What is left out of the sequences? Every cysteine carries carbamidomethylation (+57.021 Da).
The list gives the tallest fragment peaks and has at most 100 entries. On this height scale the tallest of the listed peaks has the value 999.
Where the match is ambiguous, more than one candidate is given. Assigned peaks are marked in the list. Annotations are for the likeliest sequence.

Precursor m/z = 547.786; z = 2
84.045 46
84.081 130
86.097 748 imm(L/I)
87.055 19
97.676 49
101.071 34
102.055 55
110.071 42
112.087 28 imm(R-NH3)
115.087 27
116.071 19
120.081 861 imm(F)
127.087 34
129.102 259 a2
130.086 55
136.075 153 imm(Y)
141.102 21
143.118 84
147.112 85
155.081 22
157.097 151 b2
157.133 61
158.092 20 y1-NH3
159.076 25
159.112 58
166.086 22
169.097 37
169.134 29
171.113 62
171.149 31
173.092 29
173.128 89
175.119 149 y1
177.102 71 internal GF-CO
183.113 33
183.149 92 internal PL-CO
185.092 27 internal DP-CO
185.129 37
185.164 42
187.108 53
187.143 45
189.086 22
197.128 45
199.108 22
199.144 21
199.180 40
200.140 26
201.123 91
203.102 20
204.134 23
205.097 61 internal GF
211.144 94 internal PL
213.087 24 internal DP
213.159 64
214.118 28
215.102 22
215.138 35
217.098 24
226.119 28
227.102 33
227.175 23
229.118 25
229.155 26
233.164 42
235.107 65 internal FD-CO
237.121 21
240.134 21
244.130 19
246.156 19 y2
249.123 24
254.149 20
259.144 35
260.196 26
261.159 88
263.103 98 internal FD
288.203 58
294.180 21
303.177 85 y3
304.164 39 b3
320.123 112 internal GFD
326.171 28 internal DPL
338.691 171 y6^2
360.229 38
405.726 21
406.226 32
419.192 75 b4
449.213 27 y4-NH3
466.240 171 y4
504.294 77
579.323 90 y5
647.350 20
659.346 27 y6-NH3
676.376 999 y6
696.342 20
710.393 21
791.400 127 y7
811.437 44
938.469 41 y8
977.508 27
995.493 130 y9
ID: VGFDPLYGAR
Confidence in the match: 99%
Modified residues: none
Chemical formula: C51H75N13O14
Calculated mass: 1093.5556 Da
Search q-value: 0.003

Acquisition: Enzyme: trypsin. The fragmentation method was HCD, and the measurements were made on Q Exactive Plus.